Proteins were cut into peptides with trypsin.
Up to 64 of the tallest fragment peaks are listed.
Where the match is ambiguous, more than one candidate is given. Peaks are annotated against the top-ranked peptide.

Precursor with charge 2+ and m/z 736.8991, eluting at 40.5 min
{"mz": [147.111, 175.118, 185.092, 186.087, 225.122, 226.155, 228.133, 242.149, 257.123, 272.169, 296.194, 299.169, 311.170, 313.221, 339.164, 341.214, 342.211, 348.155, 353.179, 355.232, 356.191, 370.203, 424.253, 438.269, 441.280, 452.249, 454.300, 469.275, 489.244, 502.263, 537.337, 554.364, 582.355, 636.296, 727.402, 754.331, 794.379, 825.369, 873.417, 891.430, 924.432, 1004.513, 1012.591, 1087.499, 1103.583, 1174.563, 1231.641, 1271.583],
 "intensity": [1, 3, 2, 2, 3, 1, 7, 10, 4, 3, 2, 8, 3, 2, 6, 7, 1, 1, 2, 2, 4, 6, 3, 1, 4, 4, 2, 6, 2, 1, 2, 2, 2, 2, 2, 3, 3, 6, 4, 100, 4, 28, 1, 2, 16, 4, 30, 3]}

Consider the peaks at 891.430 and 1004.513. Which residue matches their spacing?
The gap amounts to 113.083; the matching residue is leucine or isoleucine (L/I) at residue mass 113.084.

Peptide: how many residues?
15 residues in total.

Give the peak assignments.
y1 (175.118) | y8 (794.379) | y9 (891.430) | y10 (1004.513) | y11 (1103.583) | y13 (1231.641) | b2 (242.149) | b3 (299.169) | b4 (370.203) | b5 (469.275) | b6 (582.355) | y9-H2O (873.417) | b2-NH3 (225.122) | b4-NH3 (353.179) | b5-NH3 (452.249) | a4 (342.211) | a5 (441.280) | a6 (554.364) | int PS (185.092) | int QG (186.087) | int GAV (228.133) | int QGA (257.123) | int GAVI (341.214) | int QGAV (356.191)

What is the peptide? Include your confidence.
LQGAVIPSSGSIGMR
Confidence in the match: 0.99